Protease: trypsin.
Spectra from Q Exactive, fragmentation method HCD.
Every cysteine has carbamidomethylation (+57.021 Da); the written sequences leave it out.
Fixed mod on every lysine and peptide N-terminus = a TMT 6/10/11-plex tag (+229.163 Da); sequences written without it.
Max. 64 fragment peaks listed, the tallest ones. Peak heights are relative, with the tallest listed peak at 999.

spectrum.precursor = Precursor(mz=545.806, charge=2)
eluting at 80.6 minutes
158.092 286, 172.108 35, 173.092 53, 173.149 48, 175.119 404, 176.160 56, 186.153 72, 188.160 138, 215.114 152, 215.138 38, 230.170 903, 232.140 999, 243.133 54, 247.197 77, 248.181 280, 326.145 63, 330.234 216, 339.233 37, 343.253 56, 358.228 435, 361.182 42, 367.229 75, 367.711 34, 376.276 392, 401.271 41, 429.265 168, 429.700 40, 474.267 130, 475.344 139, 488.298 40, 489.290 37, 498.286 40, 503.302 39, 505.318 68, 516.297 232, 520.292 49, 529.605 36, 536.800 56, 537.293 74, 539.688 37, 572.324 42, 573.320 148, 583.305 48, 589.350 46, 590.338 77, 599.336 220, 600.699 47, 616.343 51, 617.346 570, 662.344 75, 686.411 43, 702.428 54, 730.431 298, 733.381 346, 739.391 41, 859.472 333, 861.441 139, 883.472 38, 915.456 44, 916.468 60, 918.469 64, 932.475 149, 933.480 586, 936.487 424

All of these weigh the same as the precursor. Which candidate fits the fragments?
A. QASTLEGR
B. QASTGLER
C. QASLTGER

Answer: A
Matching the b and y ions to the spectrum gives 12 for A, 8 for B and 8 for C.

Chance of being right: 0.99
Ions assigned:
175.119 → y1
232.140 → y2
361.182 → y3
474.267 → y4
662.344 → y6
733.381 → y7
358.228 → b1
429.265 → b2
516.297 → b3
617.346 → b4
730.431 → b5
859.472 → b6
158.092 → y1-NH3
215.114 → y2-NH3
498.286 → b3-H2O
599.336 → b4-H2O
330.234 → a1
401.271 → a2
488.298 → a3
589.350 → a4
536.800 → p-H2O 2+
537.293 → p-NH3 2+
215.138 → int(TL)
243.133 → int(LE)
230.170 → intact tag